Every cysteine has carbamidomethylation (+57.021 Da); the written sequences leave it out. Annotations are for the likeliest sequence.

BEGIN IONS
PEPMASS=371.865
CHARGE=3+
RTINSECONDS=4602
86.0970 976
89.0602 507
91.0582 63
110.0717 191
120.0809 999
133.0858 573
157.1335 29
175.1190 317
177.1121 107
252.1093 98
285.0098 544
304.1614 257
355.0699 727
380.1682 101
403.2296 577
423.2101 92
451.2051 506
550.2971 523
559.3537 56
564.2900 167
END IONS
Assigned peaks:
* 86.10 = immonium L/I
* 110.07 = immonium H
* 120.08 = immonium F
* 175.12 = y1
* 252.11 = b2
* 304.16 = y2
* 380.17 = b4
* 403.23 = y3
* 423.21 = a5
* 451.21 = b5
* 550.30 = y4
* 564.29 = b6
Top hit: HNAGALFVER (very high, 99%)
PTMs: none
Explained intensity: 65%
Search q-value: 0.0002
Protein: Peptidyl-tRNA hydrolase (pth, Q88PX8)
Organism: Pseudomonas putida

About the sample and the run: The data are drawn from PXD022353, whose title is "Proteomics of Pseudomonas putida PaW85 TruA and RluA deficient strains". The origin of the sample is Pseudomonas putida KT2440. For digestion, trypsin was used. The instrument in this experiment was LTQ Orbitrap XL.